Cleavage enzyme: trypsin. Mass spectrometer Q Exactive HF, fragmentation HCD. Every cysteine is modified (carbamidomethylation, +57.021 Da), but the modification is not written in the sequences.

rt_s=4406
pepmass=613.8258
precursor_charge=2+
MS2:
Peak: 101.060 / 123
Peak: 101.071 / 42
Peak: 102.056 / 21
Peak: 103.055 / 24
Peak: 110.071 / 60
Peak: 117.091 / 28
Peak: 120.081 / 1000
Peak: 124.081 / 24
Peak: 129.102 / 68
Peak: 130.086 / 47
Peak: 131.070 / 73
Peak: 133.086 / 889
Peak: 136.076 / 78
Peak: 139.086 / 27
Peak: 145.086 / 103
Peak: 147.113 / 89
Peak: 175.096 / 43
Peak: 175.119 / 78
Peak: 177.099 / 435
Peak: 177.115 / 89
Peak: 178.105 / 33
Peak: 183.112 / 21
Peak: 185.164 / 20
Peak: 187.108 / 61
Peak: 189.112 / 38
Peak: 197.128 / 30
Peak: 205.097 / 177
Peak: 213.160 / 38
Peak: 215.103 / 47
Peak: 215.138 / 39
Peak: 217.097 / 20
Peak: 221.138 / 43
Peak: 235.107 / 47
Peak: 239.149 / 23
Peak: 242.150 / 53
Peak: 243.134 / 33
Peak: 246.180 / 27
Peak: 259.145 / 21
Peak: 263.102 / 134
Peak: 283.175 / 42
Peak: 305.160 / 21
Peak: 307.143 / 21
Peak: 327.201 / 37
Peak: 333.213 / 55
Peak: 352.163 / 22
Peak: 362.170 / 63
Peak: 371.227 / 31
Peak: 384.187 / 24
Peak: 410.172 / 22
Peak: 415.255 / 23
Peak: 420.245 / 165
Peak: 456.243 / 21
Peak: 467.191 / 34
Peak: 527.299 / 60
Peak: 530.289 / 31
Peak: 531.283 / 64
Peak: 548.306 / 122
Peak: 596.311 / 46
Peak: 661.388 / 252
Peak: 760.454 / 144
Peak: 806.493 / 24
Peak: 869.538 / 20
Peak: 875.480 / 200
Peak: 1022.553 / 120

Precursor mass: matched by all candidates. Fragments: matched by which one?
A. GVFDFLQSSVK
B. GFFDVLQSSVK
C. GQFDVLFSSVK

Pick B, GFFDVLQSSVK. How many b and y ions does each candidate match? 6 for A, 12 for B and 4 for C.

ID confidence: 0.99
Peaks accounted for: immonium Q at 101.071 | immonium F at 120.081 | y1-H2O+ at 129.102 | y1-NH3+ at 130.086 | y1+ at 147.113 | a2+ at 177.099 | internal-VL-CO at 185.164 | internal-SV at 187.108 | b2+ at 205.097 | internal-VL at 213.160 | internal-DV at 215.103 | internal-FD-CO at 235.107 | internal-LQ at 242.150 | y2+ at 246.180 | internal-FD at 263.102 | y3+ at 333.213 | b3+ at 352.163 | internal-FDV at 362.170 | internal-FFD at 410.172 | y4+ at 420.245 | internal-DVLQ at 456.243 | b4+ at 467.191 | y5-H2O+ at 530.289 | y5-NH3+ at 531.283 | y5+ at 548.306 | y6+ at 661.388 | y7+ at 760.454 | y8+ at 875.480 | y9+ at 1022.553